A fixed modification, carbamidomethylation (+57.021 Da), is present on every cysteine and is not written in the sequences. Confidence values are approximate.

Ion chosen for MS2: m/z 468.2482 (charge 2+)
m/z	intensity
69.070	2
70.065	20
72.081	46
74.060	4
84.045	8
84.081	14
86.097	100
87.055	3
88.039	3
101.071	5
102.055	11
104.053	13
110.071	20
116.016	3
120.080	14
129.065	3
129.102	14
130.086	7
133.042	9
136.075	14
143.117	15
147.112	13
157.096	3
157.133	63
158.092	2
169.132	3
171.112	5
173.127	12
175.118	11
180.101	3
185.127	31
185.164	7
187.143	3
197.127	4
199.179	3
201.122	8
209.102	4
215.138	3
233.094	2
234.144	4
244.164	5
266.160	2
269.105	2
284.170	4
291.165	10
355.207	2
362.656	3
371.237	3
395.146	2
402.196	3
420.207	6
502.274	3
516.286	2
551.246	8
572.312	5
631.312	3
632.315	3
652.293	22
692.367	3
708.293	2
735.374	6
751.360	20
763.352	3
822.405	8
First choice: ALVTMEGSK
Probability: 99%
Modifications: none; Precursor error: +2.6 ppm; Intensity explained: 66%; Bonds covered: 7 of 8; Taxon: Sparus aurata; Observed mass: 934.482 Da
Assigned peaks: 147.11 y1; 234.14 y2; 291.17 y3; 420.21 y4; 551.25 y5; 652.29 y6; 751.36 y7; 185.13 b2; 516.29 b5; 129.10 y1-H2O; 130.09 y1-NH3; 402.20 y4-H2O; 157.13 a2; 173.13 int(VT-CO); 201.12 int(VT); 233.09 int(TM); 72.08 immonium V; 74.06 immonium T; 84.05 immonium E-H2O; 84.08 immonium K-NH3; 86.10 immonium L/I; 102.06 immonium E; 104.05 immonium M
Likely also present: CPHMSCEFAHK (3+, m/z 468.53): 284.17 y2; 355.21 y3; 395.15 b3; 502.27 y4; 631.31 y5

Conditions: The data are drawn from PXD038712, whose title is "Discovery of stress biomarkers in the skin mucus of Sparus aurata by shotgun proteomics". The sample was sourced from Sparus aurata. Recorded for this sample: material: skin mucus; treatment: hypoxia. Proteolysis: trypsin. Instrument: Q Exactive.